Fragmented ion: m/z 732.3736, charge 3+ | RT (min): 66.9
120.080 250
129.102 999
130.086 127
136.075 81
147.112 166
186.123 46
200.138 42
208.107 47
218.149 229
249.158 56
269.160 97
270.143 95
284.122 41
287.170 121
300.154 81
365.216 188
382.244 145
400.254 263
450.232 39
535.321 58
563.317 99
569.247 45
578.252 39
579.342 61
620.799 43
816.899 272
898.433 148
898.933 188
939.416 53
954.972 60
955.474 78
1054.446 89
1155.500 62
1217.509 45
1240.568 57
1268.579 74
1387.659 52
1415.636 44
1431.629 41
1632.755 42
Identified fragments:
147.112: y1
218.149: y2
365.216: y3
579.342: y5
816.899: y16^2
898.433: y17^2
954.972: y18^2
287.170: b3
400.254: b4
563.317: b5
129.102: y1-H2O
130.086: y1-NH3
200.138: y2-H2O
269.160: b3-H2O
270.143: b3-NH3
382.244: b4-H2O
535.321: a5
284.122: internal PGE
120.080: immonium F
136.075: immonium Y
898.933: y17^2 isotope
955.474: y18^2 isotope
Best match: GTKIYPGENVGRGGDDTLFAK [90%]
Modified residues: none
Chemical formula: C96H151N27O32
Calculated mass: 2194.1018 Da
Error: -1.3 ppm
Share of listed intensity explained: 80%
Backbone bonds with an ion: 7 of 20
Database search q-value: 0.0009
Protein: Large ribosomal subunit protein bL27 (rpmA, P05657)
Protein positions: 50-70

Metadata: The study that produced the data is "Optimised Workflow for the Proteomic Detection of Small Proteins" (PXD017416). The specimen is from Bacillus subtilis subsp. subtilis str. 168. Recorded for this sample: strain: 168 trp+; material: cells (intracellular proteins); extract: Lys-C digest; method: Q Exactive, HCD. Method used for fragmentation: HCD.